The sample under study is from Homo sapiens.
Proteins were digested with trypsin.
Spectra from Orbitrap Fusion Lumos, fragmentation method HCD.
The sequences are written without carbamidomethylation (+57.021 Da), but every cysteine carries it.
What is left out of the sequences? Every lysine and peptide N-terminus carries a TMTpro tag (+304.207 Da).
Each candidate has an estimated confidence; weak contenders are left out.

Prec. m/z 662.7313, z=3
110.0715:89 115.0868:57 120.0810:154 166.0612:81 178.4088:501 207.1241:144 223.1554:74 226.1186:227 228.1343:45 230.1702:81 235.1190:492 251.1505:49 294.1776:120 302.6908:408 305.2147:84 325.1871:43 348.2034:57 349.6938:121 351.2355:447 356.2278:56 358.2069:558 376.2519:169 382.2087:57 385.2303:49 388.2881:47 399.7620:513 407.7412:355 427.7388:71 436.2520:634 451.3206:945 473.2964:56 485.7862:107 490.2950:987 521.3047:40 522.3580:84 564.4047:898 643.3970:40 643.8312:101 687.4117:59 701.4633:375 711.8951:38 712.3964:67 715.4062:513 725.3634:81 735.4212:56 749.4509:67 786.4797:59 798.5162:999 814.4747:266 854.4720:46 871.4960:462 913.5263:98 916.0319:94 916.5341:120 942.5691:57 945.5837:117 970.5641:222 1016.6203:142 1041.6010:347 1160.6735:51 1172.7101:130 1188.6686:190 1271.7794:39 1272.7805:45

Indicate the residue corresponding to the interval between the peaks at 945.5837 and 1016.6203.
Taking the difference yields 71.0366, in agreement with alanine (A), residue mass 71.0371.

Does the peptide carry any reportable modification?
No modifications to list.

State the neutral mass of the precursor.
In daltons, 1985.172, from (m/z − 1.00728) × 3.

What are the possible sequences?
ANPQVGVAFPHIK
Probability correct: 0.99

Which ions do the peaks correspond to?
110.0715 (imm H), 120.0810 (imm F), 207.1241 (internal PH-CO), 223.1554 (internal HI-CO), 226.1186 (internal PQ), 228.1343 (internal QV), 235.1190 (internal PH), 251.1505 (internal HI), 305.2147 (tag ion), 325.1871 (internal PQV), 348.2034 (internal PHI), 351.2355 (y3²⁺), 376.2519 (b1), 382.2087 (internal PQVG), 399.7620 (y4²⁺), 451.3206 (y1), 473.2964 (y5²⁺), 490.2950 (b2), 564.4047 (y2), 687.4117 (a4), 701.4633 (y3), 711.8951 (b11²⁺), 715.4062 (b4), 786.4797 (a5), 798.5162 (y4), 814.4747 (b5), 854.4720 (b6-NH3), 871.4960 (b6), 942.5691 (a7), 945.5837 (y5), 970.5641 (b7), 1016.6203 (y6), 1041.6010 (b8), 1160.6735 (a9), 1172.7101 (y8), 1188.6686 (b9), 1271.7794 (y9), 1272.7805 (y9+i)

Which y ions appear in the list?
y1, y2, y3, y4, y5, y6, y8 and y9.